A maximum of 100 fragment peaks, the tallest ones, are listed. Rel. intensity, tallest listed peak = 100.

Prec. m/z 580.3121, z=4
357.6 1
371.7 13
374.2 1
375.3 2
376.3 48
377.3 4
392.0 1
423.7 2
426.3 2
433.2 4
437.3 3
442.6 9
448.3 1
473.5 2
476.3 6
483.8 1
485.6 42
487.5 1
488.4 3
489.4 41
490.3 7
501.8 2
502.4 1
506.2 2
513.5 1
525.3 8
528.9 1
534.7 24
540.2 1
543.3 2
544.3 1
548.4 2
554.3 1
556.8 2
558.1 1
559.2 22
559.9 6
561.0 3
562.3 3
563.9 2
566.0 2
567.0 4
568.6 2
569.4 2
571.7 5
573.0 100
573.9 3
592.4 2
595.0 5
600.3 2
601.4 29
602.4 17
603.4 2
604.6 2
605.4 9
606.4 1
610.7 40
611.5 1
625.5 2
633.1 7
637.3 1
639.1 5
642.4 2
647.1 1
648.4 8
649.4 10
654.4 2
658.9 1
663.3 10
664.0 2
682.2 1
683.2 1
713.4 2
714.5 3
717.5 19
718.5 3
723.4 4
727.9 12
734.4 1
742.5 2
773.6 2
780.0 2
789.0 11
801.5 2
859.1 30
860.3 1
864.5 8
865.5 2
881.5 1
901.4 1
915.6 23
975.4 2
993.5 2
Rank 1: (tmt)-LYVHMEDAHEFDLLK(tmt)
Probability correct: 99%
Modified residues: a TMT 6/10/11-plex tag on the N-terminus and a TMT 6/10/11-plex tag on K15 | Precursor error: +0.5 ppm | Matched intensity: 80% | Protein: Zinc finger protein 277 (ZNF277, Q9NRM2) | Protein positions: 317-331 | Order not shown by the fragments: L1-V3
Ion assignments:
m/z 371.7: b4++
m/z 376.3: y1+
m/z 377.3: y1+ M+1
m/z 437.3: b5++
m/z 442.6: b9+++
m/z 485.6: b10+++
m/z 489.4: y2+
m/z 490.3: y2+ M+1
m/z 501.8: b6++
m/z 534.7: b11+++
m/z 559.2: b7++
m/z 573.0: b12+++
m/z 592.4: y8-H2O++
m/z 595.0: b8++
m/z 601.4: y8++
m/z 602.4: y3+
m/z 603.4: y3+ M+1
m/z 605.4: b3+
m/z 606.4: b3+ M+1
m/z 610.7: b13+++
m/z 648.4: b14+++
m/z 663.3: b9++
m/z 717.5: y4+
m/z 718.5: y4+ M+1
m/z 723.4: y10++
m/z 727.9: b10++
m/z 789.0: y11++
m/z 859.1: b12++
m/z 864.5: y5+
m/z 865.5: y5+ M+1
m/z 915.6: b13++

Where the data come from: The specimen is from Homo sapiens. Sample details: run type: fraction series; strain: Jurkat; material: cells; health: T-cell acute lymphoblastic leukemia cell line; time: 4 hours; tmt channels: vehicle (DMSO) x3, ALV1 1 µM, ALV2 1 µM; fraction: 1. For digestion, trypsin was used. How were the spectra acquired? On Orbitrap Fusion Lumos, using CID. Fragment tolerance: 0.5 m/z.